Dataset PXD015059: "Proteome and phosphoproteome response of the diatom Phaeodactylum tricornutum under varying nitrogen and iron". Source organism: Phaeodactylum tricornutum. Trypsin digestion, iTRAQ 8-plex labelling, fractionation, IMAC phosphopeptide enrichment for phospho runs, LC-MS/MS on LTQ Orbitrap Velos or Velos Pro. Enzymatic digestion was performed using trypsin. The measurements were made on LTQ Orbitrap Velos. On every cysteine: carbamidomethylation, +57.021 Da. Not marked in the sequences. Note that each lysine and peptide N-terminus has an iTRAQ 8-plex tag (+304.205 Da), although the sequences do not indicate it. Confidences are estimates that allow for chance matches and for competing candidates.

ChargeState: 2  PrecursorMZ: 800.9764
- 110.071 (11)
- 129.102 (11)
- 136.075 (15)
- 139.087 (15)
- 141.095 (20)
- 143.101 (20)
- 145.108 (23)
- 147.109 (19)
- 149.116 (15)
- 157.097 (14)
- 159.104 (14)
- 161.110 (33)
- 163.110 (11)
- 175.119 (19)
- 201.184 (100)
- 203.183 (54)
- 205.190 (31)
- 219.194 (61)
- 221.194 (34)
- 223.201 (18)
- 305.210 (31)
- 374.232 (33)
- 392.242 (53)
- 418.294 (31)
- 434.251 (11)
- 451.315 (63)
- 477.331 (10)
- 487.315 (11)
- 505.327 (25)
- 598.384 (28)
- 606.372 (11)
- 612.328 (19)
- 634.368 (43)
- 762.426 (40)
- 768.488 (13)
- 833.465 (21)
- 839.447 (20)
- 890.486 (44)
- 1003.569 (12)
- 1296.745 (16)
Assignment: SLEQAGIFK (99%)
Modifications: only the fixed ones
Monoisotopic mass: 1599.9446 Da
Error: -3.9 ppm
Explained intensity: 38%
Bond coverage: 8 of 8
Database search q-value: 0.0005
From protein: Large ribosomal subunit protein uL15/eL18 domain-containing protein (PTTT1_LOCUS8584, A0A8J9TFK5)
Precursor neutral mass: 1599.938 Da
Order not fixed by the main ion series: none
Peak identities:
  451.315 y1
  598.384 y2
  768.488 y4
  392.242 b1
  505.327 b2
  634.368 b3
  762.426 b4
  833.465 b5
  890.486 b6
  1003.569 b7
  487.315 b2-H2O
  477.331 a2
  606.372 a3
  305.210 cleaved tag